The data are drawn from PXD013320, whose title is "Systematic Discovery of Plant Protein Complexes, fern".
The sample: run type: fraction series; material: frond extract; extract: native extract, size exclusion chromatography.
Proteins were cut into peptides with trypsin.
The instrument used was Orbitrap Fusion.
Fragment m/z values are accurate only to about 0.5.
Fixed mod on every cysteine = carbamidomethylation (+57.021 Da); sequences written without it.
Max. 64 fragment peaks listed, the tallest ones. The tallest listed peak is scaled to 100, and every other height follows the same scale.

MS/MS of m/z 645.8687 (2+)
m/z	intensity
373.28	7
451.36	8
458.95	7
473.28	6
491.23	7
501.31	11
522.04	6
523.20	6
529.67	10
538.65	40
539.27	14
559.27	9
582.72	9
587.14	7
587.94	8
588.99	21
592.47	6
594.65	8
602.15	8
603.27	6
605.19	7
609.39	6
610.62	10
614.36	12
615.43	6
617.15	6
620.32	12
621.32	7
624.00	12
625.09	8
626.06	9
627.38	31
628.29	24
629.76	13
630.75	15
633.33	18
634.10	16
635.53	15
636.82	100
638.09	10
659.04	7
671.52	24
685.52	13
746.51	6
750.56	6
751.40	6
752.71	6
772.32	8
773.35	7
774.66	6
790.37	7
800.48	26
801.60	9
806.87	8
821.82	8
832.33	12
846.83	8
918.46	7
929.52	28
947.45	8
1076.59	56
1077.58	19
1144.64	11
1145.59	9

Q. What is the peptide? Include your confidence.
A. LTFEEGLQLLK (0.99)

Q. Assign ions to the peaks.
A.
y3 373.28
y4 501.31
y5 614.36
y6 671.52
y7 800.48
y8 929.52
y9 1076.59
y9^2+ 538.65
b4 491.23
b5 620.32
b7 790.37
b8 918.46
b10 1144.64
b4-H2O 473.28
b7-H2O 772.32
precursor-H2O^2+ 636.82
y5 13C 615.43
y7 13C 801.60
y9 13C 1077.58
b10 13C 1145.59